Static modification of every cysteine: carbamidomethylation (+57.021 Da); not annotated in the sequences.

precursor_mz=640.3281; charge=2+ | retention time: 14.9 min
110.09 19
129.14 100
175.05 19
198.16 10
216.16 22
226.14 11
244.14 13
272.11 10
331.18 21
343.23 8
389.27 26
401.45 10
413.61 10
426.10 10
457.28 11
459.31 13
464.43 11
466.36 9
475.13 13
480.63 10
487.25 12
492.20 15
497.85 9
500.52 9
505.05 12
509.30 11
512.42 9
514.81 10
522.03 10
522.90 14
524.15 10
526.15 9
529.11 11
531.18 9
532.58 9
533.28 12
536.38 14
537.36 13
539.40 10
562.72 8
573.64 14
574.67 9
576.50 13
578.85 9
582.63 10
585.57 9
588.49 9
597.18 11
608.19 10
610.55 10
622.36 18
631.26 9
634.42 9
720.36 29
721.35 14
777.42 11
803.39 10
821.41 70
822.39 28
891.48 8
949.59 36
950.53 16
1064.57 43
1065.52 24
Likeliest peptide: SKDKTSEDTIR (firm, 99%)
Modifications: none; Formula: C51H90N16O22; Calculated monoisotopic mass: 1278.6416 Da; Precursor mass error: +0.1 ppm; Intensity explained: 41%; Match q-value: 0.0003; Protein: Ribosome-recycling factor, mitochondrial (Mrrf, Q9D6S7); Protein positions: 222-232; Precursor neutral mass: 1278.642 Da; Stretches of unproven order: S1-K2, S6-D8, T9-I10
Explained peaks: 175.05: y1 | 198.16: b2-H2O | 216.16: b2 | 331.18: b3 | 389.27: y3 | 459.31: b4 | 487.25: y4-NH3 | 631.26: parent-H2O++ | 720.36: y6 | 721.35: y6 iso1 | 803.39: y7-H2O | 821.41: y7 | 822.39: y7 iso1 | 891.48: b8 | 949.59: y8 | 950.53: y8 iso1 | 1064.57: y9 | 1065.52: y9 iso1

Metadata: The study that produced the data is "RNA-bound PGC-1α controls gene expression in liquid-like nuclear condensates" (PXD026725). The sample originates from Mus musculus. The study asks how the C-terminal domain of the transcriptional coactivator PGC-1α binds RNA and assembles protein complexes in muscle cells. Recombinant His-tagged PGC-1α CTD was used to pull down interacting proteins from C2C12 myotube nuclear extracts, with or without RNase treatment, against no-bait controls; TMT proteomics was also performed. The proteins were cleaved with trypsin. Fragment masses are of low resolution, good to about 0.5 m/z.